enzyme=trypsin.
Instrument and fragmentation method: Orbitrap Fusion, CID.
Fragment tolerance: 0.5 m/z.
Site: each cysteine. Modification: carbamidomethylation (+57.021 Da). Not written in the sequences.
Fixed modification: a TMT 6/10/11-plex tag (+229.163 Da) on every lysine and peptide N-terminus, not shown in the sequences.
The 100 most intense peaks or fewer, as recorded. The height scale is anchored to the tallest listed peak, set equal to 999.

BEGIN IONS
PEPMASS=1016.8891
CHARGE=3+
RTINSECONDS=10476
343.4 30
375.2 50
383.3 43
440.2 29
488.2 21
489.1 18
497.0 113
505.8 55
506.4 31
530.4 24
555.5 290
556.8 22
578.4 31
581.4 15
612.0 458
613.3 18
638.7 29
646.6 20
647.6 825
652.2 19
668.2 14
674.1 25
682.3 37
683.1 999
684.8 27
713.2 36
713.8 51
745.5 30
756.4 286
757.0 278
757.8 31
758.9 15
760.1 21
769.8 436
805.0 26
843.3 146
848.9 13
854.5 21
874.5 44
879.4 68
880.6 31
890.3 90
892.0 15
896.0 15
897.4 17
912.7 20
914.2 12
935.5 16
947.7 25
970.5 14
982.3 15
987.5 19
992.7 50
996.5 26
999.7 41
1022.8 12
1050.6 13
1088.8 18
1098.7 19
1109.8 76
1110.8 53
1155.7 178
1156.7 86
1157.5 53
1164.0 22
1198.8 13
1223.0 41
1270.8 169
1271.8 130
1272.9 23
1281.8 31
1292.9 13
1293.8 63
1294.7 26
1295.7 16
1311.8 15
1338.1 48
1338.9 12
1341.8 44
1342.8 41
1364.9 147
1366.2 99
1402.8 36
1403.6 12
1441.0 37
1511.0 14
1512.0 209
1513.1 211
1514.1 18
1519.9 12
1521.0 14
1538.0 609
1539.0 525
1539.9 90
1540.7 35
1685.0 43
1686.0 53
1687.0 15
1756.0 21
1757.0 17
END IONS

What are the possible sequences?
1. LPGDTPSIVIAAFPVADPALEDAALEAR, 99%

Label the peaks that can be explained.
683.1,b12(2+)
647.6,b11(2+)
1538.0,y15
1539.0,y15 iso1
612.0,b10(2+)
769.8,y15(2+)
555.5,b9(2+)
1513.1,b13 iso1
1512.0,b13
1155.7,y11
1270.8,y12
1364.9,b12
843.3,y16(2+)
1271.8,y12 iso1
890.3,b16(2+)
1156.7,y11 iso1
1109.8,b9
1293.8,b11
1110.8,b9 iso1
1686.0,y16 iso1
375.2,y3
992.7,b8-H2O
1341.8,y13
874.5,y8
1685.0,y16
1342.8,y13 iso1
1223.0,b10
745.5,y7
343.4,b1
1294.7,b11 iso1
805.0,b14(2+)
947.7,b17(2+)
1756.0,y17
1757.0,y17 iso1

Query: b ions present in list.
b1, b9, b10, b11, b12, b13, b14, b16 and b17.

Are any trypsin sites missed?
None were missed.

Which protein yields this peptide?
valine--tRNA ligase (PAPYR_5117, A0ABQ8UM49), residues 857 to 884.

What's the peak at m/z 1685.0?
Peak m/z 1685.0 -> y16: the last 16 residues (FPVADPALEDAALEAR), charge 1+.